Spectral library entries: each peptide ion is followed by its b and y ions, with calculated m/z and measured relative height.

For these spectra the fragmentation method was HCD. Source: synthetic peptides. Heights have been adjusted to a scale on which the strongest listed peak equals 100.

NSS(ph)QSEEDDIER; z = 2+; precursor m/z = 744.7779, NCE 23
175.12 | 19 y1
202.08 | 34 b2
304.16 | 26 y2
369.08 | 13 b3
417.25 | 17 y3
497.14 | 12 b4
532.27 | 18 y4
560.74 | 12 y9 2+
584.17 | 12 b5
644.24 | 14 y10 2+
647.30 | 38 y5
687.76 | 28 y11 2+
713.21 | 7 b6
776.34 | 60 y6
842.26 | 9 b7
905.38 | 47 y7
957.28 | 9 b8
992.42 | 100 y8
1072.31 | 8 b9
1120.48 | 52 y9
1185.39 | 5 b10
1287.47 | 25 y10
1314.44 | 5 b11

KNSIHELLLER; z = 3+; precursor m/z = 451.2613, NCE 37
175.12 | 100 y1
290.66 | 38 b5 2+
304.16 | 26 y2
330.18 | 4 b3
355.19 | 25 b6 2+
411.73 | 5 b7 2+
417.25 | 72 y3
443.26 | 19 b4
455.26 | 59 y7 2+
511.80 | 3 y8 2+
530.33 | 94 y4
555.32 | 3 y9 2+
580.32 | 20 b5
612.34 | 3 y10 2+
643.41 | 88 y5
709.36 | 6 b6
772.46 | 77 y6
822.45 | 1 b7
909.52 | 38 y7
1022.60 | 3 y8

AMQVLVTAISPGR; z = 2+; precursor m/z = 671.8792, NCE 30
175.12 | 15 y1
203.08 | 14 b2
329.19 | 28 y3
331.14 | 75 b3
416.23 | 46 y4
430.21 | 31 b4
529.31 | 38 y5
543.30 | 16 b5
600.35 | 34 y6
642.36 | 5 b6
701.39 | 100 y7
800.46 | 89 y8
913.55 | 72 y9
1012.61 | 29 y10
1140.67 | 5 y11

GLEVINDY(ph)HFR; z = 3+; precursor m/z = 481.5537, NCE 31
171.11 | 50 b2
175.12 | 19 y1
230.13 | 1 y3 2+
300.16 | 14 b3
322.19 | 21 y2
351.64 | 15 y4 2+
399.22 | 1 b4
409.16 | 11 y5 2+
459.25 | 16 y3
466.18 | 80 y6 2+
522.72 | 81 y7 2+
572.25 | 21 y8 2+
636.77 | 12 y9 2+
702.28 | 28 y4
817.30 | 41 y5
931.35 | 100 y6
1044.43 | 37 y7

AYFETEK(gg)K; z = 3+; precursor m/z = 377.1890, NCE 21
147.11 | 5 y1
235.11 | 37 b2
389.25 | 12 y2
448.23 | 42 y6 2+
518.29 | 12 y3
529.76 | 12 y7 2+
619.34 | 100 y4
748.38 | 47 y5
895.45 | 5 y6

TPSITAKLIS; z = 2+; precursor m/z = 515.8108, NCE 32
106.05 | 20 y1
199.11 | 79 b2
219.13 | 29 y2
286.14 | 28 b3
399.22 | 21 b4
406.75 | 23 b8 2+
460.31 | 22 y4
465.29 | 100 y9 2+
500.27 | 12 b5
531.35 | 14 y5
632.40 | 51 y6
699.40 | 39 b7
745.48 | 16 y7
812.49 | 57 b8
832.51 | 42 y8